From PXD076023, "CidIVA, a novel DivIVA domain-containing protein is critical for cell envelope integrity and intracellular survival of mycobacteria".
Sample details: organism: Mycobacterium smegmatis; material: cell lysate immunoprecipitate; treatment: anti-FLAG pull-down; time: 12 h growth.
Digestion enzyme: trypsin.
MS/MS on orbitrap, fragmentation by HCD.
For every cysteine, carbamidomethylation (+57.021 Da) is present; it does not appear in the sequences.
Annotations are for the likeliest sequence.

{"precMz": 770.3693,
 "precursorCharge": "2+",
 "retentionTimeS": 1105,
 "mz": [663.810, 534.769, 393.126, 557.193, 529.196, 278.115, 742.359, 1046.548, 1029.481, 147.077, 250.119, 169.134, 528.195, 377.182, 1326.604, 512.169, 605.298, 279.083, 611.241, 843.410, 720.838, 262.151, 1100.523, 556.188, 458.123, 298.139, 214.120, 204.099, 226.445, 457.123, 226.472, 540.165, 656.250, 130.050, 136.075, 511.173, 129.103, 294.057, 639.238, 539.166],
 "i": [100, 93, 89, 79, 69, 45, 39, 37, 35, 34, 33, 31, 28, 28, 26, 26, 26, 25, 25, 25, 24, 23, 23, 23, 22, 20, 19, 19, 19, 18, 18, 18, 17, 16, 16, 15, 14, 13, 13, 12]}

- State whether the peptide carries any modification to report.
  No reportable modification.

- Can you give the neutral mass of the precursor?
  1538.724 Da, calculated as (m/z − 1.00728) × 2.

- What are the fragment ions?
  214.120 b2+ | 298.139 internal PEA | 605.298 y6+ | 663.810 y12++ | 720.838 y13++ | 742.359 y7+ | 843.410 y8+ | 1029.481 y9+ | 1100.523 y10+ | 1326.604 y12+

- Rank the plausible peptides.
  #1 VNPEAWTHGSSAQR: confident, 99%

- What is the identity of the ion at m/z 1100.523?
  You are looking at y10+ at m/z 1100.523, which corresponds to the last 10 residues (AWTHGSSAQR), charge 1+.

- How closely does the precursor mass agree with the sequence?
  Compared with the calculated m/z (770.3686), the error amounts to +0.9 ppm.